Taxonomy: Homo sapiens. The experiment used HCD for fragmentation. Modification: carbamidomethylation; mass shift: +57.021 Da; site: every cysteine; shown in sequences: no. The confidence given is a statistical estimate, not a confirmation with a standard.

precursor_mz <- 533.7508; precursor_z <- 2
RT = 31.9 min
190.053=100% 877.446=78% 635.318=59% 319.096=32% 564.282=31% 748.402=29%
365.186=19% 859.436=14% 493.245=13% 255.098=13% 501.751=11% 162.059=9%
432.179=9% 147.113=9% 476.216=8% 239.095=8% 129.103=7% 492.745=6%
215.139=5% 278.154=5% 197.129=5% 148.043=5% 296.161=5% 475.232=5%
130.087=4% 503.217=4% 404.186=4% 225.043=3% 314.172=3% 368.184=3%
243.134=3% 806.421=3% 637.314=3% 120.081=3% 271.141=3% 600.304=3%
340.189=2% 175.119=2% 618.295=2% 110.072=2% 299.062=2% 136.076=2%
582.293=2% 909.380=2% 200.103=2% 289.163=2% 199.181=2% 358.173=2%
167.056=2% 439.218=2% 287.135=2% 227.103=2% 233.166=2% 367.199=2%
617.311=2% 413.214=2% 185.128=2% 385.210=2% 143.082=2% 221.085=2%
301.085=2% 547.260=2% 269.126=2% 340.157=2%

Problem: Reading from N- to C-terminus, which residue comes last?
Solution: Lysine, i.e. K.

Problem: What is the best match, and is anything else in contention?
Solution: [Acetyl]-M[Oxidation]ELAAQSMK, probability 99%

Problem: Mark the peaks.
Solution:
147.113: y_1
278.154: y_2
365.186: y_3
493.245: y_4
564.282: y_5
635.318: y_6
748.402: y_7
877.446: y_8
190.053: b_1
319.096: b_2
432.179: b_3
503.217: b_4
129.103: y_1-H2O
130.087: y_1-NH3
475.232: y_4-H2O
476.216: y_4-NH3
547.260: y_5-NH3
617.311: y_6-H2O
618.295: y_6-NH3
859.436: y_8-H2O
255.098: b_2-CH4SO
301.085: b_2-H2O
368.184: b_3-CH4SO
439.218: b_4-CH4SO
162.059: a_1
404.186: a_3
501.751: p-CH4SO^2
143.082: int AA
185.128: int LA
200.103: int AQ
215.139: int EL-CO
243.134: int EL
269.126: int AQS-H2O
271.141: int AAQ
287.135: int AQS
296.161: int ELA-H2O
314.172: int ELA
358.173: int AAQS
385.210: int ELAA

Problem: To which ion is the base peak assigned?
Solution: The ion observed at m/z 190.053 is b_1. It represents the first residue (M), charge 1+.

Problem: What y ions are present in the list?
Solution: y1, y2, y3, y4, y5, y6, y7 and y8.

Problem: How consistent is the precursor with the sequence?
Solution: A theoretical m/z of 533.7490 puts the error at +3.4 ppm.

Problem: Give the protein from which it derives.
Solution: Charged multivesicular body protein 4a (CHMP4A, Q9BY43), residues 106 to 114.